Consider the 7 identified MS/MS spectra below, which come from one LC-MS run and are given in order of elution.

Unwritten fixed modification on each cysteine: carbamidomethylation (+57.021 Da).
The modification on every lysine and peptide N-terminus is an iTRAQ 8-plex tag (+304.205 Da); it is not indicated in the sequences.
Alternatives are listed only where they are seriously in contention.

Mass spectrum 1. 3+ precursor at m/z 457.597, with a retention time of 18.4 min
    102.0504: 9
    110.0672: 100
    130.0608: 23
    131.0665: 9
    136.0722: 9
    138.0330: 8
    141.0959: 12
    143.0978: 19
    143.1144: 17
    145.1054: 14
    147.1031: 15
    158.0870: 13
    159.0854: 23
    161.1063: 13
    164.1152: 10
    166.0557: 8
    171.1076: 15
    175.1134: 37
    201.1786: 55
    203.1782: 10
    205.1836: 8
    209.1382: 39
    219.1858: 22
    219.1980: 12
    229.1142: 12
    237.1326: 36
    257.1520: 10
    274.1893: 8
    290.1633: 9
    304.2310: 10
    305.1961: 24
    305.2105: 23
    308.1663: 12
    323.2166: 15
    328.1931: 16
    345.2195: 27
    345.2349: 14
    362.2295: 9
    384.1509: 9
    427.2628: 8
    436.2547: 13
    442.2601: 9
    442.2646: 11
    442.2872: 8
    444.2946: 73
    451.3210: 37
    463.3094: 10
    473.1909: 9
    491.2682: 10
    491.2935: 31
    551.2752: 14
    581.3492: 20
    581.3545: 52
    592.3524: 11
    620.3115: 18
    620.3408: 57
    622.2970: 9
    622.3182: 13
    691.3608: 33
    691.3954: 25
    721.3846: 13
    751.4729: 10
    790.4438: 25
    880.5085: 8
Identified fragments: 274.1893 = y2, 345.2195 = y3, 444.2946 = y4, 581.3492 = y5, 880.5085 = y8, 491.2935 = b1, 620.3408 = b2, 691.3608 = b3, 790.4438 = b4, 328.1931 = y3-NH3, 427.2628 = y4-NH3
Proposed sequence: WEAVHVAVR [very strong, 99%]
Mods: only the fixed ones
Calculated mass: 1369.7773 Da

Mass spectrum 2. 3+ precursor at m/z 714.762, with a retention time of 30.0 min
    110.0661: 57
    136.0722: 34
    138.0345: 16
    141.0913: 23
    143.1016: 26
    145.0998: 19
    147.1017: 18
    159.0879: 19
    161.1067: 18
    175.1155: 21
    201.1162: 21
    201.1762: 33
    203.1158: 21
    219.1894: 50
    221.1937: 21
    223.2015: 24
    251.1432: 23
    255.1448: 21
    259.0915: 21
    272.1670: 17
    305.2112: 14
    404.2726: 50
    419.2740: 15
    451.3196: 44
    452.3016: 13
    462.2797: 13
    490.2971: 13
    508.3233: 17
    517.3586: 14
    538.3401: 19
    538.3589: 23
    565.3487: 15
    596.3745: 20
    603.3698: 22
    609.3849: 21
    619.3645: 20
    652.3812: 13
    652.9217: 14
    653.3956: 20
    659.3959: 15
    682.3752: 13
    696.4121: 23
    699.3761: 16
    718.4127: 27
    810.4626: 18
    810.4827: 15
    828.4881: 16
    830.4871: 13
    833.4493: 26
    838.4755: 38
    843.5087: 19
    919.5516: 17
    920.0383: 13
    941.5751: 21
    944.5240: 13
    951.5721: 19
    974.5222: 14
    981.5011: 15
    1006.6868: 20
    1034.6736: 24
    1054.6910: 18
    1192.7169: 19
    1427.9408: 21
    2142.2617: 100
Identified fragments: 451.3196 = y1, 538.3589 = y2, 652.3812 = y3, 838.4755 = y4, 951.5721 = y5, 517.3586 = b2, 828.4881 = b5, 941.5751 = b6, 810.4827 = b5-H2O, 462.2797 = b6-H2O^2+, 2142.2617 = precursor, 305.2112 = tag ion
Proposed sequence: VIHSSLIHLWNSK [very strong, 99%]
Mods: only the fixed ones
Calculated mass: 2141.2571 Da
Protein's organism: Arachis hypogaea

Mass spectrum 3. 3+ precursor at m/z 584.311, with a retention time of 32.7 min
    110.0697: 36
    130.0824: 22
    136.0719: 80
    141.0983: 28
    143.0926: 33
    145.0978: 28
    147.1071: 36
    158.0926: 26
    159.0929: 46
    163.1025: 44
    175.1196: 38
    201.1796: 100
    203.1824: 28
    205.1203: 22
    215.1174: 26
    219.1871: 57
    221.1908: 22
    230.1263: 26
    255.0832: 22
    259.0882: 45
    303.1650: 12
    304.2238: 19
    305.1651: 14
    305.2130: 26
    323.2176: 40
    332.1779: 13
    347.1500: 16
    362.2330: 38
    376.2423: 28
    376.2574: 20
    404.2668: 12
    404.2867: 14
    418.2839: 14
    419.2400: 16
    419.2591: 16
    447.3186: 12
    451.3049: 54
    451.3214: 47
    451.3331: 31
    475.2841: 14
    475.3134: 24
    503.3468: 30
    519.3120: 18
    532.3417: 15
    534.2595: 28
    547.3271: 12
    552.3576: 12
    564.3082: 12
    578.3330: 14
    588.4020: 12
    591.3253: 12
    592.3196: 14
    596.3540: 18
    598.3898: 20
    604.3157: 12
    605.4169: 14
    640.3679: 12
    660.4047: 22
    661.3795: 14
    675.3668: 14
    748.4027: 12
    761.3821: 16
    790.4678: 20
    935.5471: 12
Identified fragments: 175.1196 = y1, 534.2595 = y4, 761.3821 = y6, 362.2330 = b1, 475.3134 = b2, 588.4020 = b3, 790.4678 = b5, 158.0926 = y1-NH3, 447.3186 = a2, 305.2130 = tag ion
Proposed sequence: GILSDAENLTEER [strong, 90%]
Mods: only the fixed ones
Calculated mass: 1749.9052 Da
Protein's organism: Arachis hypogaea

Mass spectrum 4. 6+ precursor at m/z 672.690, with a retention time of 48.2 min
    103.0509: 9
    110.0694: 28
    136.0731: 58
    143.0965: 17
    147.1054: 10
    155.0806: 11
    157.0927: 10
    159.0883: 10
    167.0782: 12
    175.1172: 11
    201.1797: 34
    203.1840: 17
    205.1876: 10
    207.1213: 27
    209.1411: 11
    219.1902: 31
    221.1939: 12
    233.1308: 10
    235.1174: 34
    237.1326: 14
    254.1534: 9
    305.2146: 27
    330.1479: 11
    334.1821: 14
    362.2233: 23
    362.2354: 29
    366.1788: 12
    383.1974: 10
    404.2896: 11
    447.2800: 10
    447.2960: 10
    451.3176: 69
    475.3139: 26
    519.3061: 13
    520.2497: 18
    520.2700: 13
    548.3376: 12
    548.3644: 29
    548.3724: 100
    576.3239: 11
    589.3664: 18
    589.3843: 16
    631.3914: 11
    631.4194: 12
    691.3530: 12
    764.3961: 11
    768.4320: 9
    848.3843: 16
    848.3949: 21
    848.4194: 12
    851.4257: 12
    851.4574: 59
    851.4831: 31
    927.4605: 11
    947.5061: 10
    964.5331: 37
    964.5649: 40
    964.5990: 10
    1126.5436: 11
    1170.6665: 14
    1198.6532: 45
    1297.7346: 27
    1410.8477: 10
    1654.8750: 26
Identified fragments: 451.3176 = y1, 548.3724 = y2, 362.2354 = b1, 475.3139 = b2, 589.3664 = b3, 851.4574 = b5, 964.5331 = b6, 1198.6532 = b8, 1297.7346 = b9, 1654.8750 = b12, 947.5061 = b6-NH3, 155.0806 = PG internal, 209.1411 = HV-CO internal, 235.1174 = PH internal, 237.1326 = HV internal, 366.1788 = VEH internal, 520.2497 = PGVEH internal, 110.0694 = Imm-H, 136.0731 = Imm-Y, 305.2146 = tag ion
Proposed sequence: GINFDLPHVIEDAPSYPGVEHVGGDMFVSVPK [strong, 90%]
Mods: only the fixed ones
Calculated mass: 4030.0760 Da

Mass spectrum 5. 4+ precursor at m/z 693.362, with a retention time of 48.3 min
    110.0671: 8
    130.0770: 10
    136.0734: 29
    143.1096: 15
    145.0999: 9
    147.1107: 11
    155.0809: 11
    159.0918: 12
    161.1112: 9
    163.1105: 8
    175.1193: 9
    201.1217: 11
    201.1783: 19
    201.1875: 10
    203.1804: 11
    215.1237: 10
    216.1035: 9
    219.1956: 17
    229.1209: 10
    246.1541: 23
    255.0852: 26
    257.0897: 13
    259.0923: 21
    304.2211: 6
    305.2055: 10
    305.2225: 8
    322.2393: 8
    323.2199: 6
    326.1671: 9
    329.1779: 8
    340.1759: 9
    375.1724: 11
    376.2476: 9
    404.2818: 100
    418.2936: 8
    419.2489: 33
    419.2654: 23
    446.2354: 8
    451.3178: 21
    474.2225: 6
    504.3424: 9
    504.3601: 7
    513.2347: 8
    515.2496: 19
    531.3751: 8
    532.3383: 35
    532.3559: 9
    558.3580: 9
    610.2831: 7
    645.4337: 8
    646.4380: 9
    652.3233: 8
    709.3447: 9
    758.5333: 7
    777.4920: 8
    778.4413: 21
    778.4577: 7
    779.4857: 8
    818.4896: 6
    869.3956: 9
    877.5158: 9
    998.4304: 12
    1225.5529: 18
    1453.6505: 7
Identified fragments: 175.1193 = y1, 246.1541 = y2, 515.2496 = y5, 652.3233 = y6, 709.3447 = y7, 998.4304 = y9, 1225.5529 = y12, 404.2818 = b1, 558.3580 = b3, 778.4413 = b5, 877.5158 = b6, 136.0734 = Imm-Y
Proposed sequence: VPGYGVITNIINGGLECGHGPDAR [strong, 90%]
Mods: only the fixed ones
Calculated mass: 2769.4175 Da

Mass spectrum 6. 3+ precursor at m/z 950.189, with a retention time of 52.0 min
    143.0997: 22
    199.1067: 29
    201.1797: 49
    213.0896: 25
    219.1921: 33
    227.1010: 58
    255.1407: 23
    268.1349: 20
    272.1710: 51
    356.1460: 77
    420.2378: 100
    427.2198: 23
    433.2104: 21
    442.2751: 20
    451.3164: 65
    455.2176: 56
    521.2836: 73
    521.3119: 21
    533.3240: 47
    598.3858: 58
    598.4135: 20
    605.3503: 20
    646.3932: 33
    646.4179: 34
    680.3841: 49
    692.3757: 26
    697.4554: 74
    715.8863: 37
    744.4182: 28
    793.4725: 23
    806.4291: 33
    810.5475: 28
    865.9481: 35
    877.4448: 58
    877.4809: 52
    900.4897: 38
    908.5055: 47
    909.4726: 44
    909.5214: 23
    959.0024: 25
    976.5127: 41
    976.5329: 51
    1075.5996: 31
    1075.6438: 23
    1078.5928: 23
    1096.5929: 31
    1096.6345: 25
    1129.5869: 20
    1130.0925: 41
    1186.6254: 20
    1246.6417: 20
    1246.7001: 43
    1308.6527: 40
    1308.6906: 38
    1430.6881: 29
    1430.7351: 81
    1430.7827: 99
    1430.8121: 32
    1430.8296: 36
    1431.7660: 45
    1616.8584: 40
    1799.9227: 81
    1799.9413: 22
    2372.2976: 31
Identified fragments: 451.3164 = y1, 598.3858 = y2, 697.4554 = y3, 810.5475 = y4, 420.2378 = b1, 533.3240 = b2, 646.4179 = b3, 793.4725 = b4, 908.5055 = b5, 1096.5929 = b7, 1308.6527 = b9, 521.3119 = y6-NH3^2+, 1078.5928 = b7-H2O, 433.2104 = PSTF internal
Proposed sequence: DILFDTSPDPSNPSTFIVFK [very strong, 99%]
Mods: only the fixed ones
Calculated mass: 2847.5156 Da

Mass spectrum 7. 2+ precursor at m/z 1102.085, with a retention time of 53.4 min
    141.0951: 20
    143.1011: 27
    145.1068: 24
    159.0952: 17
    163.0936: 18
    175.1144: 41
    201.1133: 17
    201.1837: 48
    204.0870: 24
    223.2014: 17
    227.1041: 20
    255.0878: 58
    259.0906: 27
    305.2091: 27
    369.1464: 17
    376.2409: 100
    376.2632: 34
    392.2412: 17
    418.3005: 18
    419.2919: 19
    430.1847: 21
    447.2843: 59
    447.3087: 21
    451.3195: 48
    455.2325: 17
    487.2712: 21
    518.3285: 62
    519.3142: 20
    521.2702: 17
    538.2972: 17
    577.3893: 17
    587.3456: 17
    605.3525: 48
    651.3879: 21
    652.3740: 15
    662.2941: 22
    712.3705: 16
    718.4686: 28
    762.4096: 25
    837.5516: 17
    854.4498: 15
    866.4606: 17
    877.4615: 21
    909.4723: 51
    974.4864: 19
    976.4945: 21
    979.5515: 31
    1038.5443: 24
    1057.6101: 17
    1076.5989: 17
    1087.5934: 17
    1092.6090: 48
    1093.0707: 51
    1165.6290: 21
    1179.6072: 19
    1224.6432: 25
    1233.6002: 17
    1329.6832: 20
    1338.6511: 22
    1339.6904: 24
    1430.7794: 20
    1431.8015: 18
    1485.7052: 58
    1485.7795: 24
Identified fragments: 538.2972 = y4, 651.3879 = y5, 909.4723 = y7, 1338.6511 = y10, 1485.7052 = y11, 447.2843 = b2, 518.3285 = b3, 605.3525 = b4, 979.5515 = b7, 1165.6290 = b8, 521.2702 = y4-NH3, 762.4096 = y6-H2O, 587.3456 = b4-H2O, 419.2919 = a2, 1093.0707 = precursor-H2O^2+
Proposed sequence: AAASLFNWEEEIYVTR [very strong, 99%]
Mods: only the fixed ones
Calculated mass: 2202.1264 Da

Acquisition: The sample comes from Arachis hypogaea. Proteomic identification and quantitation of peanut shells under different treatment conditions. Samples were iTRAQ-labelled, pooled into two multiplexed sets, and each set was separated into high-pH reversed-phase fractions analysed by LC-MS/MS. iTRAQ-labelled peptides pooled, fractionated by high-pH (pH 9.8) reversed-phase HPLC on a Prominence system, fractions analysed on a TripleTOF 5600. Sample details: run type: fraction series; material: shell; extract: high-pH reversed-phase peptide fraction; itraq channels: mixed treatment conditions. Proteins were digested with trypsin. Acquisition instrument: TripleTOF 5600.